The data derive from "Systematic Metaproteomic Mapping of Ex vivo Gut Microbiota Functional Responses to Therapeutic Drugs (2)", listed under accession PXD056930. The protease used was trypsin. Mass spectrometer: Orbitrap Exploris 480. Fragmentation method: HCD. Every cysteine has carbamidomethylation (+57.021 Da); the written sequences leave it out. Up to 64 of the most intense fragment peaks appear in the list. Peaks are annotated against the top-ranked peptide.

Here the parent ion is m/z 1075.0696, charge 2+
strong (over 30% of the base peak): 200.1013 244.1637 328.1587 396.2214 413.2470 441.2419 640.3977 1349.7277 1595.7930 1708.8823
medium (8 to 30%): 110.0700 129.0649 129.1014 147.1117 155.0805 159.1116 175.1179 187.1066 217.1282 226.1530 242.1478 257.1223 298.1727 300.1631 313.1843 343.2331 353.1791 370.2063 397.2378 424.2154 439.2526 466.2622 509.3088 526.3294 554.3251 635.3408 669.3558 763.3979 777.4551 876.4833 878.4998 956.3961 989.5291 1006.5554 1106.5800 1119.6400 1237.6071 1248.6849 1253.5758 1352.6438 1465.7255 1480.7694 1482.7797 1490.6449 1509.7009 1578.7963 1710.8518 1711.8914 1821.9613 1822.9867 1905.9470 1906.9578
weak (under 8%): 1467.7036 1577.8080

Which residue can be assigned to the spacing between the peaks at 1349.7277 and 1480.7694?
Here the gap is 131.0417, a match for methionine (M) with its residue mass of 131.0405.

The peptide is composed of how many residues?
20 amino acid residues.

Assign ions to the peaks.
{"147.1117": "y1 +K", "244.1637": "y2 +P", "343.2331": "y3 +V", "640.3977": "y6 +PTV", "777.4551": "y7 +H", "878.4998": "y8 +T", "1006.5554": "y9 +Q", "1119.6400": "y10 +I", "1248.6849": "y11 +E", "1349.7277": "y12 +T", "1480.7694": "y13 +M", "1595.7930": "y14 +D", "1708.8823": "y15 +I", "1821.9613": "y16 +L", "129.0649": "b2 +AG", "200.1013": "b3 +A", "328.1587": "b4 +Q", "441.2419": "b5 +L", "554.3251": "b6 +I", "669.3558": "b7 +D", "1905.9470": "b18", "129.1014": "y1-18", "226.1530": "y2-18", "989.5291": "y9-17", "424.2154": "b5-17", "300.1631": "a4", "413.2470": "a5", "526.3294": "a6", "242.1478": "int QL", "257.1223": "int GAQ", "298.1727": "int PTV", "313.1843": "int AQL", "370.2063": "int GAQL", "110.0700": "Imm-H", "1906.9578": "b18 M+1"}

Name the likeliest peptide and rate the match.
AGAQLIDMTEIQTHPTVVPK
P(correct): 0.99
Close rivals: none

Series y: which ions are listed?
y1, y2, y3, y6, y7, y8, y9, y10, y11, y12, y13, y14, y15 and y16.